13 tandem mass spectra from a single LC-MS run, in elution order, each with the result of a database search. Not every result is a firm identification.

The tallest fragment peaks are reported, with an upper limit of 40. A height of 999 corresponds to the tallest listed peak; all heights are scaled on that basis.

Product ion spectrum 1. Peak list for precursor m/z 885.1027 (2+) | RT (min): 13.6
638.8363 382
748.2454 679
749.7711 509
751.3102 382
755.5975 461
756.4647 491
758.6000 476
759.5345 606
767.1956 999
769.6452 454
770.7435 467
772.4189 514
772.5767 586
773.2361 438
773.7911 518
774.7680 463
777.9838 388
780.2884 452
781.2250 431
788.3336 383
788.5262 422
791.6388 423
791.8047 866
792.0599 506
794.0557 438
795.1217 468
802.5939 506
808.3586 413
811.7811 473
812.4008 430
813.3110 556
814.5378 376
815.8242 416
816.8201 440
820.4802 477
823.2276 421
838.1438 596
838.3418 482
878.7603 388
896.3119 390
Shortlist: unassigned

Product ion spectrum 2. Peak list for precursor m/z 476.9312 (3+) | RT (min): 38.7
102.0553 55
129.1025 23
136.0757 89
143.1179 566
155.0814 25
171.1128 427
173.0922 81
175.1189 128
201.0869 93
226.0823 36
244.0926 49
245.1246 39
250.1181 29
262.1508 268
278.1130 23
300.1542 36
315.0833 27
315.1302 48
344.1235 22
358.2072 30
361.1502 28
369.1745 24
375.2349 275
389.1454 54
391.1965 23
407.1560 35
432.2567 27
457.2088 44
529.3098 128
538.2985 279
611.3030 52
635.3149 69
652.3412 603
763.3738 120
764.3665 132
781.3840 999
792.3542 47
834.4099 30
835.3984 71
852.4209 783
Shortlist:
1) QKEIVNSTPGLSR (prob. 90%)
Peak annotations: E immonium = 102.0553, y1 = 175.1189, y2-NH3 = 245.1246, y2 = 262.1508, a3 = 358.2072, b3-NH3 = 369.1745, y3 = 375.2349, y4 = 432.2567, y5 = 529.3098
Likely interfering peptide: VAENYLSR (2+, m/z 476.25): b2 = 171.1128, b3 = 300.1542, y4 = 538.2985, y5 = 652.3412, y6 = 781.3840, y7 = 852.4209

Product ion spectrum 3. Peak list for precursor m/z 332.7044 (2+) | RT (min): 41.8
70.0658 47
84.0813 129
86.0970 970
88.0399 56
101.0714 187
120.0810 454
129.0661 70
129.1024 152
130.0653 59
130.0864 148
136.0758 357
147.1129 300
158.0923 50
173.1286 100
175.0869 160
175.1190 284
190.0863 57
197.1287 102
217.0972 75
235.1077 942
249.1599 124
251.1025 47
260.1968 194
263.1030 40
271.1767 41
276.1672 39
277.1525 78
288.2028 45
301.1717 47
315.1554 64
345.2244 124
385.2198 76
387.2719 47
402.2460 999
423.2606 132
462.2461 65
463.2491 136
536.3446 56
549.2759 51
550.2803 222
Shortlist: unknown

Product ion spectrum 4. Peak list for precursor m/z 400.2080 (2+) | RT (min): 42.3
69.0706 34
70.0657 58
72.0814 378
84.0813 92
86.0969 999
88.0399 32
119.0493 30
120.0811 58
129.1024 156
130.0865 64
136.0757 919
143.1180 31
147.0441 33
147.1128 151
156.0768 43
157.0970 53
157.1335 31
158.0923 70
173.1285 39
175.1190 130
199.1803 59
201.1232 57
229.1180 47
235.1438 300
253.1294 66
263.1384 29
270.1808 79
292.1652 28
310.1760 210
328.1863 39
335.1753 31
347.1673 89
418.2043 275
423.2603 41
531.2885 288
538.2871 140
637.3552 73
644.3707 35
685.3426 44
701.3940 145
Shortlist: not identified
Part of the spectrum fits: VGILAGDR (2+, m/z 400.73): b2 = 157.0970, y1 = 175.1190, b3 = 270.1808, y3 = 347.1673, y4 = 418.2043, y5 = 531.2885, y6 = 644.3707, y7 = 701.3940

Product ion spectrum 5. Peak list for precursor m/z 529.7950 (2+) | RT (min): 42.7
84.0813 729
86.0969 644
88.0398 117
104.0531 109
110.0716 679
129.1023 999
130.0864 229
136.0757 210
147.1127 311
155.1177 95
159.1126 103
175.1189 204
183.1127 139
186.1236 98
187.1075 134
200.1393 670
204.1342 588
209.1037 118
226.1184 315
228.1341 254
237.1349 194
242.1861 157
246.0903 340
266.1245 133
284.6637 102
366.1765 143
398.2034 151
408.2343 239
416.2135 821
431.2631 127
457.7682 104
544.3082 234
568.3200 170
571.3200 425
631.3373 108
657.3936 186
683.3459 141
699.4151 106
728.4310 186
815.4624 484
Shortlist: none found

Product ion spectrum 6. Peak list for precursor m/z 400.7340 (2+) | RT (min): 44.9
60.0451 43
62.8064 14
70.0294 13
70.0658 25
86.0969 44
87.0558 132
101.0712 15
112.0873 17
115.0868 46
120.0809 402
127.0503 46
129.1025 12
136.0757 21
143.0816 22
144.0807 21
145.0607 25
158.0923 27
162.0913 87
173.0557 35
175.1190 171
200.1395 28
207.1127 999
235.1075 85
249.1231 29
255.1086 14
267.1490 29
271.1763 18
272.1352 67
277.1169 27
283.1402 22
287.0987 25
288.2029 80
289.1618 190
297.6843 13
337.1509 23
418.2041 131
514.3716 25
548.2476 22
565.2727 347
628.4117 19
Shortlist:
1) GDNIILR (prob. 55%)
Peak annotations: L/I immonium = 86.0969, N immonium = 87.0558, R-NH3 immonium = 112.0873, a2 = 145.0607, y1-NH3 = 158.0923, b2 = 173.0557, y1 = 175.1190, y2-NH3 = 271.1763, b3 = 287.0987, y2 = 288.2029, y4 = 514.3716, y5 = 628.4117

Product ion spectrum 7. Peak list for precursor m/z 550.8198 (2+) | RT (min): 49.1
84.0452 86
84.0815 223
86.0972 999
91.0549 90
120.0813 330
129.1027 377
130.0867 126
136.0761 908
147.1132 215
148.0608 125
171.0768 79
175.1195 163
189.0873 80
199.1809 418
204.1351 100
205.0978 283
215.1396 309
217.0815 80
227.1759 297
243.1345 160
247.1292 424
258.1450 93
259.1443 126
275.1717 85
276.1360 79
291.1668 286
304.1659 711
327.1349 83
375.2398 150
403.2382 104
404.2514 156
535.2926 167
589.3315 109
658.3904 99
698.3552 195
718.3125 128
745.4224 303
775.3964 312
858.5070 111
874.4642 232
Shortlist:
1) LLVGEGASNLK (prob. 85%)
Peak annotations: E-H2O immonium = 84.0452, K-NH3 immonium = 84.0815, L/I immonium = 86.0972, y1-H2O = 129.1027, y1-NH3 = 130.0867, y1 = 147.1132, a2 = 199.1809, b2 = 227.1759, y5-NH3++ = 258.1450, y6 = 589.3315, y8 = 775.3964, y9 = 874.4642
Likely interfering peptide: SKADSNDAYYMISGK (3+, m/z 550.59): y2 = 204.1351, y3 = 291.1668, y4 = 404.2514, y5 = 535.2926, y6 = 698.3552

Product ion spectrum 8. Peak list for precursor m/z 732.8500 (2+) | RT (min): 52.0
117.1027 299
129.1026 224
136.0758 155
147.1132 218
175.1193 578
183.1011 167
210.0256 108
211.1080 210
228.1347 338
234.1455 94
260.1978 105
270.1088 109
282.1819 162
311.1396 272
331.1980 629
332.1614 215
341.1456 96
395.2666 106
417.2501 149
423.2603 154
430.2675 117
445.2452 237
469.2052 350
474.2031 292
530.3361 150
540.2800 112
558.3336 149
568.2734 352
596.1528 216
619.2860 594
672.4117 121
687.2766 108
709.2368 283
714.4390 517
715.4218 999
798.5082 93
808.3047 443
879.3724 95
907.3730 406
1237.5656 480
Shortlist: unassigned

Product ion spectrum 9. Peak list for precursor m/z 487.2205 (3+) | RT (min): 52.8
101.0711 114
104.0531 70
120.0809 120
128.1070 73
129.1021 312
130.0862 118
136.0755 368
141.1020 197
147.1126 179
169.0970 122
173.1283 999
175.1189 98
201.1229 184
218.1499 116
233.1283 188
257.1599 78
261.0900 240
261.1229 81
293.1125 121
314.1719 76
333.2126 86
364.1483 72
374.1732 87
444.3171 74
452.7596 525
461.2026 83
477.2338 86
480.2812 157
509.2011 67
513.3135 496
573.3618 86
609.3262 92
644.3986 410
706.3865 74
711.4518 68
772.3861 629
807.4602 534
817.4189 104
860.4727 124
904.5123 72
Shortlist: no confident match

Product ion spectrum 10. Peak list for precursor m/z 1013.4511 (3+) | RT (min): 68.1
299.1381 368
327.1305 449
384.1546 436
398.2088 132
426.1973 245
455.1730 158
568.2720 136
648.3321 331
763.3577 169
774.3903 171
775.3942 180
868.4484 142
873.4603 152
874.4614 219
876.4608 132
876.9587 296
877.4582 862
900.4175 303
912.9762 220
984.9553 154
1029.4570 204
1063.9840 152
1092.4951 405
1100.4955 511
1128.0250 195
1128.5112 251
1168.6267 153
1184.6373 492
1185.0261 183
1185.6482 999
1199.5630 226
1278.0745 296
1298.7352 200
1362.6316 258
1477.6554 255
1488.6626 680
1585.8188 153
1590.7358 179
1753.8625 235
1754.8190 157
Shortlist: none found

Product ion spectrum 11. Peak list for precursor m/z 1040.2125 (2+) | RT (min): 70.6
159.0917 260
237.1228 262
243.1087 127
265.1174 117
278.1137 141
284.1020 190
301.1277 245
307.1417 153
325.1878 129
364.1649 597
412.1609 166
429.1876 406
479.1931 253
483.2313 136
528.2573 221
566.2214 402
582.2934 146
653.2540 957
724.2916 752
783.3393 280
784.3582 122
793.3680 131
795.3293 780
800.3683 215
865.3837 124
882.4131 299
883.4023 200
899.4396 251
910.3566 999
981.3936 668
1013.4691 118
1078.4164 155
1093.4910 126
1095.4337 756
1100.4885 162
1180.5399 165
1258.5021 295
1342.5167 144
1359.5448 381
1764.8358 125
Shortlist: no confident match

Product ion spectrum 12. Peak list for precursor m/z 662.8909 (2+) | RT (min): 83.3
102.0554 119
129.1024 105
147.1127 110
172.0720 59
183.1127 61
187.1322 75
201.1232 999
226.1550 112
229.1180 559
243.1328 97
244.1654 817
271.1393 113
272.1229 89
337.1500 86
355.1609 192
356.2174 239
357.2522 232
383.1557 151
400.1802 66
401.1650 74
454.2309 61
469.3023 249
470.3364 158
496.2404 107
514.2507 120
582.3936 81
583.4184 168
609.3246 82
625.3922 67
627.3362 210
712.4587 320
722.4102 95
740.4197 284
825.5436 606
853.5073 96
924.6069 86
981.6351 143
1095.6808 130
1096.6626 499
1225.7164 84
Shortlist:
1) ELIDEILAALPK (prob. 65%)
Peak annotations: a1 = 102.0554, y1-H2O = 129.1024, y1 = 147.1127, y2-H2O = 226.1550, b2 = 243.1328, y2 = 244.1654, b3 = 356.2174, y3 = 357.2522
Likely interfering peptide: VENGVLEILLPK (2+, m/z 662.40): b2 = 229.1180, b4 = 400.1802, y4 = 470.3364, y5 = 583.4184, y6 = 712.4587, y7 = 825.5436, y8 = 924.6069, y9 = 981.6351, y10 = 1095.6808

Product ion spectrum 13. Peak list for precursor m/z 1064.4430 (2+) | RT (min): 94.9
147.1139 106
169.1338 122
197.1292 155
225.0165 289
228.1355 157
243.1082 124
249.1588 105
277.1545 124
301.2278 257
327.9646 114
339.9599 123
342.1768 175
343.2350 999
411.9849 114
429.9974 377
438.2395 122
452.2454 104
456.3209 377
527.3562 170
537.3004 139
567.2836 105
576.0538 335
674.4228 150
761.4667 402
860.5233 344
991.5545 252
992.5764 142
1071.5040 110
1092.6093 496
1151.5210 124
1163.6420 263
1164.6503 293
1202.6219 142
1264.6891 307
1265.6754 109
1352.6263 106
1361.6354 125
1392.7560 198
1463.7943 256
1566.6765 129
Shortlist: unknown

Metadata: Species of origin: Segatella baroniae B14. Prevotella bryantii B14 was grown anaerobically with or without monensin (ethanol vehicle control) and sampled over 72 h for label-free proteomics. The design compares monensin-treated and control cultures across time points, with triplicate cultures. Conditions of this sample: strain: B14; material: cells; medium: M2-B. Enzyme: trypsin. MS2 spectra: HCD, acquired on Q Exactive HF.